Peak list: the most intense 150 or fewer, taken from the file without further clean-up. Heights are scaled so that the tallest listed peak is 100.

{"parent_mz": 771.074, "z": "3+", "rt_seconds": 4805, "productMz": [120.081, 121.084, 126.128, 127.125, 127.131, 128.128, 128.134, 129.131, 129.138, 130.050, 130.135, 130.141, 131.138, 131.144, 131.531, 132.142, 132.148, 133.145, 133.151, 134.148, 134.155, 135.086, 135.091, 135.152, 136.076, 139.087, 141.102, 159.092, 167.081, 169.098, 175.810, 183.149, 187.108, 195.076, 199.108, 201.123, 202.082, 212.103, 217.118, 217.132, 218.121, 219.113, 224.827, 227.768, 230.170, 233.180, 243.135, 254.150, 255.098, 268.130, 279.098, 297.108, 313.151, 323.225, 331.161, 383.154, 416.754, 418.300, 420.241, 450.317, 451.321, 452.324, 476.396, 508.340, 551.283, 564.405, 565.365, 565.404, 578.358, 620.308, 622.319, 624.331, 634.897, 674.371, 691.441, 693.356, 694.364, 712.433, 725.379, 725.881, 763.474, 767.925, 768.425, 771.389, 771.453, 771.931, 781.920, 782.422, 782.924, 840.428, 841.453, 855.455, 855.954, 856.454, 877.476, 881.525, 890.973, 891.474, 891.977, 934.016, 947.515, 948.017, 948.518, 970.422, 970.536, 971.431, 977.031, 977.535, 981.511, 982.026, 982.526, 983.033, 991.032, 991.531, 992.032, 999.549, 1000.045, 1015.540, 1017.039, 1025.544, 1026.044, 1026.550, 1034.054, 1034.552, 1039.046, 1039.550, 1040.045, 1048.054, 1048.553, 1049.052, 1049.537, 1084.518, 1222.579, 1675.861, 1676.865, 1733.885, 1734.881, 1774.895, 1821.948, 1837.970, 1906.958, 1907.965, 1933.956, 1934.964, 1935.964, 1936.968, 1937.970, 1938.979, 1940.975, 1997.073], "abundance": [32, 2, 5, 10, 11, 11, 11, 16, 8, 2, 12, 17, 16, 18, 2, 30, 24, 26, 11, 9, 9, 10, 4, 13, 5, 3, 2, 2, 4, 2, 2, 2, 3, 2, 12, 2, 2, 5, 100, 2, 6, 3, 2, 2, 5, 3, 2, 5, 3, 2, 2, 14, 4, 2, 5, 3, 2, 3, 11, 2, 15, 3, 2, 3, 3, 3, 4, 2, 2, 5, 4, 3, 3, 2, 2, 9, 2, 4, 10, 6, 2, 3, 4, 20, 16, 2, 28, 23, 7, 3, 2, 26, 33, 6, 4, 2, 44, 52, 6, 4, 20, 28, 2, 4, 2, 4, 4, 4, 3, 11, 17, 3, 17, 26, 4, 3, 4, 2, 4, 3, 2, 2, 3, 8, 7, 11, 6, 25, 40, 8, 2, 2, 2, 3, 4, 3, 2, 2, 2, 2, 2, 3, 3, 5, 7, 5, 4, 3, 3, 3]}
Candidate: [+304.2071]-DMAAFNERPIIFALSNPT
Match confidence: 0.99
Competing matches: none found
Theoretical neutral mass: 2310.2003 Da
Share of listed intensity explained: 75%
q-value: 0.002
From protein: NADP-dependent malic enzyme (Me1, P06801)
Location: 393-410
Species: Mus musculus
Ions assigned:
- immonium F, 120.08
- immonium F iso1, 121.08
- reporter, 126.13
- reporter, 127.13
- reporter, 127.13
- reporter, 128.13
- reporter, 128.13
- reporter, 129.13
- reporter, 129.14
- reporter, 130.14
- reporter, 130.14
- reporter, 131.14
- reporter, 131.14
- reporter, 132.14
- reporter, 132.15
- reporter, 133.15
- reporter, 133.15
- reporter, 134.15
- reporter, 134.16
- reporter, 135.15
- y2-H2O, 199.11
- internal LS, 201.12
- internal SN, 202.08
- internal NP, 212.10
- y2, 217.12
- y2 iso1, 218.12
- internal AF, 219.11
- y3-H2O, 313.15
- y3, 331.16
- b1, 420.24
- b2, 551.28
- b8²⁺, 620.31
- b3, 622.32
- b4, 693.36
- b4 iso1, 694.36
- b10²⁺, 725.38
- b10²⁺ iso1, 725.88
- b11²⁺, 781.92
- b11²⁺ iso1, 782.42
- b11²⁺ iso2, 782.92
- b5, 840.43
- b12²⁺, 855.46
- b12²⁺ iso1, 855.95
- b12²⁺ iso2, 856.45
- b13²⁺, 890.97
- b13²⁺ iso1, 891.47
- b13²⁺ iso2, 891.98
- b14²⁺, 947.52
- b14²⁺ iso1, 948.02
- b14²⁺ iso2, 948.52
- b15-H2O²⁺, 982.03
- b15-NH3²⁺, 982.53
- b15-NH3²⁺ iso1, 983.03
- b15²⁺, 991.03
- b15²⁺ iso1, 991.53
- b15²⁺ iso2, 992.03
- b16-H2O²⁺, 1039.05
- b16-H2O²⁺ iso1, 1039.55
- b16-H2O²⁺ iso2, 1040.05
- b16²⁺, 1048.05
- b16²⁺ iso1, 1048.55
- b16²⁺ iso2, 1049.05
- b8-NH3, 1222.58

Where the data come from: The sample under study is from Mus musculus. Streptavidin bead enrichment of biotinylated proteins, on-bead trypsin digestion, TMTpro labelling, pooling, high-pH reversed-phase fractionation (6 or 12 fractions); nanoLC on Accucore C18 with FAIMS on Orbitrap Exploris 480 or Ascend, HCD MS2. The sample: extract: streptavidin-enriched biotinylated proteins; fraction: fraction 8. Proteins were proteolysed with trypsin. Fragmentation used: HCD.